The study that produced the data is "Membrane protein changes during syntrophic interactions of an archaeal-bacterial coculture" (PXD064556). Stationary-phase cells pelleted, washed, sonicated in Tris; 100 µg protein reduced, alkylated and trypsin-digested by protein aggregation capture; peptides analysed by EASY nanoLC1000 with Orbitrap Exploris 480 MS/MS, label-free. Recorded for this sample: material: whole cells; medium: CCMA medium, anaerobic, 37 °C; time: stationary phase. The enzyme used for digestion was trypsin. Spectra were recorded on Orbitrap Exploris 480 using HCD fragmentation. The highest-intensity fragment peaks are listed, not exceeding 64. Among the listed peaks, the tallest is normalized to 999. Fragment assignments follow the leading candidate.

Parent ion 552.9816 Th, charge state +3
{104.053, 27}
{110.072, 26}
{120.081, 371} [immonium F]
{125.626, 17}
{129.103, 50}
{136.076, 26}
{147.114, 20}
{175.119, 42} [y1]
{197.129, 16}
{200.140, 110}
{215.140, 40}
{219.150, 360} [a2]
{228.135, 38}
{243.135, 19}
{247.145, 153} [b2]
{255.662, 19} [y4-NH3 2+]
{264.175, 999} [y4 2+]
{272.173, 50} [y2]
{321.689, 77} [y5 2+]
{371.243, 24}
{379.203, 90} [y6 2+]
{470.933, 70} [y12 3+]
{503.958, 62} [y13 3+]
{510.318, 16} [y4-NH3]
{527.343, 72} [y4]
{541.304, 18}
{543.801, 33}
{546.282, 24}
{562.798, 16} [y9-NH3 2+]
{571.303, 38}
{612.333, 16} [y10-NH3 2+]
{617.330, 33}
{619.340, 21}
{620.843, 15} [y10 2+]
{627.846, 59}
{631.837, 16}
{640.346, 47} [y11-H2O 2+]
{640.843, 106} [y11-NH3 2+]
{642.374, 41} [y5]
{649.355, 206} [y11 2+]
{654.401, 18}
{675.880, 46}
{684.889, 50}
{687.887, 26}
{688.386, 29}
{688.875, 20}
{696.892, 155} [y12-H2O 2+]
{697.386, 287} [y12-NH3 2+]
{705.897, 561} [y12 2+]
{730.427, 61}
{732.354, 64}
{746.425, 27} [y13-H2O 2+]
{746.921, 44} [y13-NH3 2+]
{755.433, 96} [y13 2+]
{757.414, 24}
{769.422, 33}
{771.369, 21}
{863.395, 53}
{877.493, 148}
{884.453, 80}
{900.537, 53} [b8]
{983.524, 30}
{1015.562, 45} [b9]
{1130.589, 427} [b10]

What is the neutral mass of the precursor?
1655.923 Da, which is the difference m/z − 1.00728 multiplied by 3.

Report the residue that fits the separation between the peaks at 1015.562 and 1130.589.
The observed gap, 115.027, agrees with the residue mass of aspartate (D), 115.027.

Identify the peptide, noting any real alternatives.
FVLGVLRDDDVRPR (99%)